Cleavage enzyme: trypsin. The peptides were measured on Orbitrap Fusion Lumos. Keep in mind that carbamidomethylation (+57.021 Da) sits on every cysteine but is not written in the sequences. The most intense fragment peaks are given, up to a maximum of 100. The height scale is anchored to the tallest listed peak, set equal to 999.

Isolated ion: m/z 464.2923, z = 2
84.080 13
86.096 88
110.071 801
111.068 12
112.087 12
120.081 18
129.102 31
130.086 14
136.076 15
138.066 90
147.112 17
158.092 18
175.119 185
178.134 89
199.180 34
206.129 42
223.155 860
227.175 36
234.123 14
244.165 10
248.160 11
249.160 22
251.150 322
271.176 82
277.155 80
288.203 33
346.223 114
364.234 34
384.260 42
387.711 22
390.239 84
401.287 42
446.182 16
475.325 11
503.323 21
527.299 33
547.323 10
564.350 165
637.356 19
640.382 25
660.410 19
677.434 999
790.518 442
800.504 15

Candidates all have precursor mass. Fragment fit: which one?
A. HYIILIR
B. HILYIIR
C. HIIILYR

Choice B (HILYIIR). Totals of matched b and y ions: 6 for A, 10 for B and 6 for C.

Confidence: secure
What each peak is: 86.096 immonium L/I | 110.071 immonium H | 112.087 immonium R-NH3 | 136.076 immonium Y | 158.092 y1-NH3 | 175.119 y1 | 199.180 int. IL-CO | 223.155 a2 | 227.175 int. IL | 249.160 int. LY-CO | 251.150 b2 | 271.176 y2-NH3 | 277.155 int. LY | 288.203 y2 | 346.223 b3-H2O | 364.234 b3 | 384.260 y3-NH3 | 390.239 int. ILY | 401.287 y3 | 503.323 int. ILYI | 527.299 b4 | 547.323 y4-NH3 | 564.350 y4 | 640.382 b5 | 660.410 y5-NH3 | 677.434 y5 | 790.518 y6